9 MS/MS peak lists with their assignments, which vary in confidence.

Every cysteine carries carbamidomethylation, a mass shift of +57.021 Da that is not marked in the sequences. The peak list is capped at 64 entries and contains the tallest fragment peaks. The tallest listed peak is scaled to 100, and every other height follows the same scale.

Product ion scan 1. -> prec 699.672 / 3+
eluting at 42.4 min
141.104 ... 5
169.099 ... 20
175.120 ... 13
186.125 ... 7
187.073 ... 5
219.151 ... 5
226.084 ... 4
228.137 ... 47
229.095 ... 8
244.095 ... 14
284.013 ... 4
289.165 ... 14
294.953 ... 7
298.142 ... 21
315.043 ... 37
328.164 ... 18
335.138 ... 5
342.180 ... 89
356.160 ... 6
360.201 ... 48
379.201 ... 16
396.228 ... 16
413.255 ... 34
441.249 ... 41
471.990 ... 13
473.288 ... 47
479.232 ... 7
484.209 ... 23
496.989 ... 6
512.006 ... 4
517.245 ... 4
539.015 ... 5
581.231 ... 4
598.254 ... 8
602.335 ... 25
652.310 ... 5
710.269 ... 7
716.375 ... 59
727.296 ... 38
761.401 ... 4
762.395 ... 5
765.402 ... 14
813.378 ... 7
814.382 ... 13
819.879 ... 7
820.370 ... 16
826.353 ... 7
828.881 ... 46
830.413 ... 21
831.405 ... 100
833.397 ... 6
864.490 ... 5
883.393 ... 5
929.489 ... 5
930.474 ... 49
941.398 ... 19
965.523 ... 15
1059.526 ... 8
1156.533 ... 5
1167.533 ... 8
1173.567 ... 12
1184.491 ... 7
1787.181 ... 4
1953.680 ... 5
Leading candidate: INNVPAEGENEVN[Deamidated]NELANR
Confidence: 98%
Mods: deamidation on N13
Chemical formula: C85H137N27O35
Theoretical neutral mass: 2095.9770 Da
Source protein: CYFIP-related Rac1 interactor B (CYRIB, Q9NUQ9)
Matched peaks:
141.10: PA-CO internal
169.10: PA internal
175.12: y1+
187.07: EG internal
226.08: EN-H2O internal
228.14: b2+
229.10: NN internal
244.10: EN internal
289.17: y2+
298.14: PAE internal
328.16: NNV internal
342.18: b3+
360.20: y3+
413.26: a4+
441.25: b4+
473.29: y4+
484.21: PAEGE internal
598.25: PAEGEN internal
602.34: y5+
716.38: y6+
814.38: y7-NH3+
819.88: y15-H2O++
820.37: y15-NH3++
828.88: y15++
831.41: y7+
930.47: y8+
1059.53: y9+
1156.53: y10-NH3+
1167.53: b11+
1173.57: y10+

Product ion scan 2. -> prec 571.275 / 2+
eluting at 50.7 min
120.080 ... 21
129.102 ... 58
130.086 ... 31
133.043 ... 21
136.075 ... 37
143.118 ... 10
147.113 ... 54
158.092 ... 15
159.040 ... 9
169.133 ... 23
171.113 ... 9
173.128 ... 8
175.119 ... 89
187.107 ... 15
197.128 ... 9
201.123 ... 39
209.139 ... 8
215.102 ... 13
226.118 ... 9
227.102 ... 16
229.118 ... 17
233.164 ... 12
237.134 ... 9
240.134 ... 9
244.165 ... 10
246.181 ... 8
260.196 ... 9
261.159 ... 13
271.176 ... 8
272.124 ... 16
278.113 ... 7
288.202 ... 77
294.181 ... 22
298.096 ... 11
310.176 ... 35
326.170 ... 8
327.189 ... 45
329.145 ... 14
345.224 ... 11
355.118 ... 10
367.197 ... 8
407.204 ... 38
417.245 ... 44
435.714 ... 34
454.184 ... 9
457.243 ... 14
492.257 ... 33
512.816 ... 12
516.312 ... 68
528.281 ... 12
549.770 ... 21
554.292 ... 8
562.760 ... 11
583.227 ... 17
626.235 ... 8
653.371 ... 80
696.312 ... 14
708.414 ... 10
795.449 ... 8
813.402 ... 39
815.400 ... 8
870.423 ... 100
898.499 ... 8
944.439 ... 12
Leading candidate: [Carbamyl]-DLGCHVELR
Confidence: 99%
Mods: carbamylation on the N-terminus
Chemical formula: C46H76N16O16S
Theoretical neutral mass: 1140.5346 Da
Source protein: Armadillo repeat-containing protein 6 (ARMC6, Q6NXE6)
Matched peaks:
133.04: imm. C(cam)
143.12: LG-CO internal
158.09: y1-NH3+
159.04: b1+
171.11: LG internal
175.12: y1+
201.12: VE-CO internal
209.14: HV-CO internal
229.12: VE internal
237.13: HV internal
271.18: y2-NH3+
272.12: b2+
288.20: y2+
298.10: CH internal
327.19: y5++
329.15: b3+
355.12: GCH internal
407.20: y6++
417.25: y3+
435.71: y7++
454.18: GCHV internal
492.26: y8++
516.31: y4+
562.76: prec-NH3++
626.24: b5+
653.37: y5+
813.40: y6+
870.42: y7+

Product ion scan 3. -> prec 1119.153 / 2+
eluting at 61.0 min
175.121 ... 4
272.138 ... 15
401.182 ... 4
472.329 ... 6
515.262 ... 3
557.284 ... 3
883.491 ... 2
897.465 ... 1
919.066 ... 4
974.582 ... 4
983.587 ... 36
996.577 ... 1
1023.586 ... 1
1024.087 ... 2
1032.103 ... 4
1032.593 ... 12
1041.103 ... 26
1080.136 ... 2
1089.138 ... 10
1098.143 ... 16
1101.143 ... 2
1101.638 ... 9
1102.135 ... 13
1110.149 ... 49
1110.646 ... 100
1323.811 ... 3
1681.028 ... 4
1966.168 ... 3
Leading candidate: RDERPLFPQILASIELLAR
Confidence: 90%
Mods: none
Chemical formula: C101H169N29O28
Theoretical neutral mass: 2236.2692 Da
Source protein: Serine/threonine-protein kinase B-raf (BRAF, P15056)
Matched peaks:
175.12: y1+
272.14: b2+
401.18: b3+
472.33: y4+
557.28: b4+
883.49: b15++
897.47: b7-NH3+
919.07: y16++
974.58: y17-H2O++
983.59: y17++
996.58: b17++
1023.59: b18-NH3++
1024.09: b18-NH3++ isotope
1032.10: b18++
1032.59: y18-NH3++
1041.10: y18++
1110.15: prec-H2O++
1110.65: prec-NH3++
1323.81: y12+
1681.03: y15+
1966.17: y17+

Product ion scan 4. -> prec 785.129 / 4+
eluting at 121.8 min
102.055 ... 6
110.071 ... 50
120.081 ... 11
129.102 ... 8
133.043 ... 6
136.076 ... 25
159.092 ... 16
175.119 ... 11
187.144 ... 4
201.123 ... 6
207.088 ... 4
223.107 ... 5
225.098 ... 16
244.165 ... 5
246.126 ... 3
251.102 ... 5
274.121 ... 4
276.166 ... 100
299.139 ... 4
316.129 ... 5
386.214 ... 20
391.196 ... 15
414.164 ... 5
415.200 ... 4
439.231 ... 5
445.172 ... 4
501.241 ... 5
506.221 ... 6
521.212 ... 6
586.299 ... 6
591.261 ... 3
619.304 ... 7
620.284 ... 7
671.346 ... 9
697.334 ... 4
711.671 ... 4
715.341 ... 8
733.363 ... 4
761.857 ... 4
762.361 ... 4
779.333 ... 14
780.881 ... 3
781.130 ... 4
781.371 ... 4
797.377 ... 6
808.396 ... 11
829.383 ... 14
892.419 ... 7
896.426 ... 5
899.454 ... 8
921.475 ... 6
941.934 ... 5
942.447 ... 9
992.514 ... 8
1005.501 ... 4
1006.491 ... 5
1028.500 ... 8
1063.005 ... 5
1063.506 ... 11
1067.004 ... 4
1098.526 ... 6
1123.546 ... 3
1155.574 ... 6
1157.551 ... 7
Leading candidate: HSTIFENLANKADRDQYELLCLDN[Deamidated]TR
Confidence: 99%
Mods: deamidation on N24
Chemical formula: C133H209N39O47S
Theoretical neutral mass: 3136.4884 Da
Source protein: Serotransferrin (TF, P02787)
Matched peaks:
102.06: imm. E
110.07: imm. H
120.08: imm. F
133.04: imm. C(cam)
136.08: imm. Y
175.12: y1+
207.09: b2-H2O+
225.10: b2+
246.13: LC-CO internal
274.12: LC internal
276.17: y2+
391.20: y3+
415.20: b7++
439.23: b4+
506.22: y4+
586.30: b5+
619.30: y5+
697.33: b6-H2O+
711.67: b18+++
715.34: b6+
779.33: y6+
780.88: prec-NH3++++
781.13: prec-NH3++++ isotope
808.40: y20+++
829.38: b7+
892.42: y7+
941.93: y15++
1005.50: y8+
1063.01: y17++
1063.51: y17++ isotope
1067.00: b18++
1098.53: y18++
1123.55: b19++

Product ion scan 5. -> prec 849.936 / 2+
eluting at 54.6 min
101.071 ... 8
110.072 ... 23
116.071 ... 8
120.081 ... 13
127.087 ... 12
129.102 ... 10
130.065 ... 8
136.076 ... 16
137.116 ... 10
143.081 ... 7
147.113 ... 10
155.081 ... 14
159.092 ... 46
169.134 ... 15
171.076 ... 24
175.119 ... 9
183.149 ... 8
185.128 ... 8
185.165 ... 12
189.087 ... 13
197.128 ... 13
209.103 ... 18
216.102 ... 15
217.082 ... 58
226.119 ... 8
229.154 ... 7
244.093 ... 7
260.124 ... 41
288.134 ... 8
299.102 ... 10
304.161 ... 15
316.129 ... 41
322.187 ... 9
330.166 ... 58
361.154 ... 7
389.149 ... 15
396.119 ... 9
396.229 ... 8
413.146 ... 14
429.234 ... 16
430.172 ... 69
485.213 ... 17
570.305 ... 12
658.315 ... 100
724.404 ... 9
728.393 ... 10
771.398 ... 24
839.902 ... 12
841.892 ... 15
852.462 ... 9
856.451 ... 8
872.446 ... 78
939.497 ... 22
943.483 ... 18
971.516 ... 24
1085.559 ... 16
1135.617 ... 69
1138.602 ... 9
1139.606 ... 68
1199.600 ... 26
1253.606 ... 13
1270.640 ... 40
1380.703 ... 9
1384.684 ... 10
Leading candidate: SELVANNVTLPAGEQ[Deamidated]R
Confidence: 99%
Mods: deamidation on Q15
Chemical formula: C71H119N21O27
Theoretical neutral mass: 1697.8584 Da
Source protein: Lamina-associated polypeptide 2, isoform alpha (TMPO, P42166)
Matched peaks:
175.12: y1+
189.09: a2+
217.08: b2+
226.12: PAG internal
304.16: y2+
330.17: b3+
429.23: b4+
658.32: y6+
771.40: y7+
872.45: y8+
971.52: y9+
1085.56: y10+
1138.60: b11+
1199.60: y11+
1253.61: y12-NH3+
1270.64: y12+

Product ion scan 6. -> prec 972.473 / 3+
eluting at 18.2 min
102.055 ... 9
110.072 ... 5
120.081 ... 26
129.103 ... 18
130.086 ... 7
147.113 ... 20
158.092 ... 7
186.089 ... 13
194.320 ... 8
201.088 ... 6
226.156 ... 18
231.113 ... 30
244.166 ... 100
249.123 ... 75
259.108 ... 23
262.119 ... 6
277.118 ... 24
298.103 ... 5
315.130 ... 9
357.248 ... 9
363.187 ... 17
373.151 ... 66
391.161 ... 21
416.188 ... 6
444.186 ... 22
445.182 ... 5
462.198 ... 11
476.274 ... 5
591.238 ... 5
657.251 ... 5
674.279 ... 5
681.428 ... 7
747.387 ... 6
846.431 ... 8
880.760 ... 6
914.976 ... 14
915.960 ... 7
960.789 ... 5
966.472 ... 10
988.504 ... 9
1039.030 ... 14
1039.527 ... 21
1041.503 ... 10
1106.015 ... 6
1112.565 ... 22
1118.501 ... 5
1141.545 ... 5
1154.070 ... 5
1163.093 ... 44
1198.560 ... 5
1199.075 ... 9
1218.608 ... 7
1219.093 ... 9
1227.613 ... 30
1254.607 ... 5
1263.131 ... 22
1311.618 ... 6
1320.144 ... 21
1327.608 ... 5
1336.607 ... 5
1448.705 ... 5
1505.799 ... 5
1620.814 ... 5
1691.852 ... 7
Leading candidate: EFNAETFTFHADICTLSEKERQ[Deamidated]IK
Confidence: 99%
Mods: deamidation on Q22
Chemical formula: C128H195N33O43S
Theoretical neutral mass: 2914.3807 Da
Source protein: Albumin (ALB, P02768)
Matched peaks:
102.06: a1+
110.07: imm. H
120.08: imm. F
129.10: y1-H2O+
130.09: y1-NH3+
147.11: y1+
158.09: NA-CO internal
186.09: NA internal
201.09: AE internal
249.12: a2+
259.11: b2-H2O+
262.12: FN internal
277.12: b2+
315.13: NAE internal
373.15: b3-H2O+
391.16: b3+
444.19: b4-H2O+
462.20: b4+
591.24: b5+
674.28: b6-H2O+
846.43: y14++
914.98: y15++
966.47: prec-H2O+++
988.50: y16++
1039.03: y17++
1039.53: y17++ isotope
1112.57: y18++
1154.07: y19-H2O++
1163.09: y19++
1218.61: y20-H2O++
1219.09: y20-NH3++
1227.61: y20++
1254.61: y21-NH3++
1263.13: y21++
1311.62: y22-NH3++
1320.14: y22++
1505.80: y12+
1620.81: y13+
1691.85: y14+

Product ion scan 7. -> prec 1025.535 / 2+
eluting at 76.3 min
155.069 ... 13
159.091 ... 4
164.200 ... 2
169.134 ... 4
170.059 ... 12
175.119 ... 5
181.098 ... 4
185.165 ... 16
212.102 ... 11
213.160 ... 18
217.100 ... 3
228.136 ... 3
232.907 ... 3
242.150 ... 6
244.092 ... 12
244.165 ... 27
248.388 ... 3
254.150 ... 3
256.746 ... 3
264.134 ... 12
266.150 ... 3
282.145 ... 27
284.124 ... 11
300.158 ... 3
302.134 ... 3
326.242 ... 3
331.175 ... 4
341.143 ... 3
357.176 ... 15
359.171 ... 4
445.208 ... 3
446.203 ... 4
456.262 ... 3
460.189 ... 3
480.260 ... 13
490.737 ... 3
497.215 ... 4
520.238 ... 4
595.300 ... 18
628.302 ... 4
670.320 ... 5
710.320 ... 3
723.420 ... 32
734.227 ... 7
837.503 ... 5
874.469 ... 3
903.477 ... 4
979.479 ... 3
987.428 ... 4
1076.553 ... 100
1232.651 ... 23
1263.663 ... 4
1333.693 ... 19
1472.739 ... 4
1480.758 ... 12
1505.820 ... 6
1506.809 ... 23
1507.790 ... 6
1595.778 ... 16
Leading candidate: VILQ[Deamidated]DFTGVPAVVDFAAMR
Confidence: 60%
Close rivals: VILQDFTGVPAVVDFAAMR at M+1 (40%)
Source protein: Cytoplasmic aconitate hydratase (ACO1, P21399)
Matched peaks for the first candidate:
175.12: y1+
185.17: a2+
213.16: b2+
254.15: GVP internal
326.24: b3+
595.30: y5+
710.32: y6+
1076.55: y10+
1232.65: y12+
1333.69: y13+
1480.76: y14+
1595.78: y15+

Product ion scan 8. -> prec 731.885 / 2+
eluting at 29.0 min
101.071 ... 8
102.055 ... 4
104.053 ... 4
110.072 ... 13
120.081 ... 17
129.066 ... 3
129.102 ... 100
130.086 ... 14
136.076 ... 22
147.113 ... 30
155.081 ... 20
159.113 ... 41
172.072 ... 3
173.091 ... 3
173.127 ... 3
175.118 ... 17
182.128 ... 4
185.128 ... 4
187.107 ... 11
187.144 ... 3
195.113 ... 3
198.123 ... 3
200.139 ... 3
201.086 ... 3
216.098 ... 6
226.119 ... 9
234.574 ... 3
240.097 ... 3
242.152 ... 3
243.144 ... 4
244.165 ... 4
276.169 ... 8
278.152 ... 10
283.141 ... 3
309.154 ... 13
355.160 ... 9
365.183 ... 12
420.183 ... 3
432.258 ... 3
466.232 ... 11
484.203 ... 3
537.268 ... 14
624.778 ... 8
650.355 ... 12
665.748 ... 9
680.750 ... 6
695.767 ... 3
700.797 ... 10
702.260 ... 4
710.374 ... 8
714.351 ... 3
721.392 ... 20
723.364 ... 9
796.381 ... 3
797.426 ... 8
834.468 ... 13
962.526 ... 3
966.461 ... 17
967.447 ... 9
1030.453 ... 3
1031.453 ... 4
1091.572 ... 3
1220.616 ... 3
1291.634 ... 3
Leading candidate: [Carbamyl]-KAEEQLALATSMK
Confidence: 99%
Mods: carbamylation on the N-terminus
Chemical formula: C61H107N17O22S
Theoretical neutral mass: 1461.7497 Da
Source protein: Neutrophil cytosol factor 2 (NCF2, P19878)
Matched peaks:
101.07: imm. Q
102.06: imm. E
104.05: imm. M
129.10: y1-H2O+
130.09: y1-NH3+
147.11: y1+
226.12: b2-NH3+
243.14: b2+
278.15: y2+
355.16: b3-NH3+
365.18: y3+
466.23: y4+
484.20: b4-NH3+
537.27: y5+
650.36: y6+
721.39: y7+
723.36: prec-NH3++
796.38: b7-NH3+
834.47: y8+
962.53: y9+
1091.57: y10+
1220.62: y11+

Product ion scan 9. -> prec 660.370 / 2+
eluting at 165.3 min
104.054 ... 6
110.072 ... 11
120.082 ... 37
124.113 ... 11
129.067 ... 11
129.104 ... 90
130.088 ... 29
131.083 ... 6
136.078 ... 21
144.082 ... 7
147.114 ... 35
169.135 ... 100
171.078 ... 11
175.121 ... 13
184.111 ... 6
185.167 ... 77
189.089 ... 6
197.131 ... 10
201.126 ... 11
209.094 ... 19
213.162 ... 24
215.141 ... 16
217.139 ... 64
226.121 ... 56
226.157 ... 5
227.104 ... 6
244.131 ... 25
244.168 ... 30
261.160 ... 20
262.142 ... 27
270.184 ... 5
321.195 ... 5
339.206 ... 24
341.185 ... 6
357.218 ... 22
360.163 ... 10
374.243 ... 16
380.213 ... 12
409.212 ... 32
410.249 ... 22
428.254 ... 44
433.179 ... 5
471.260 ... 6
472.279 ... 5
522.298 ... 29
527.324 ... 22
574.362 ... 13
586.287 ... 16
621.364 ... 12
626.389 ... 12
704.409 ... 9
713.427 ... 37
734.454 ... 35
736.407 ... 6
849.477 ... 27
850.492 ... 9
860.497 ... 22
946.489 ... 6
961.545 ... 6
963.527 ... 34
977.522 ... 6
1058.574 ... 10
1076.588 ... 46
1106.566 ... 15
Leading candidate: DKLNN[Deamidated]LVLFDK
Confidence: 99%
Mods: deamidation on N5
Chemical formula: C60H98N14O19
Theoretical neutral mass: 1318.7133 Da
Source protein: Small ribosomal subunit protein eS25 (RPS25, P62851)
Matched peaks:
120.08: imm. F
129.10: y1-H2O+
130.09: y1-NH3+
147.11: y1+
226.12: b2-H2O+
227.10: b2-NH3+
244.13: b2+
262.14: y2+
339.21: b3-H2O+
341.19: b6-H2O++
357.22: b3+
409.21: y3+
471.26: b4+
522.30: y4+
586.29: b5+
621.36: y5+
734.45: y6+
849.48: y7+
946.49: y8-NH3+
963.53: y8+

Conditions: organism=Homo sapiens. Proteins were cut into peptides with trypsin. The data were collected using HCD fragmentation.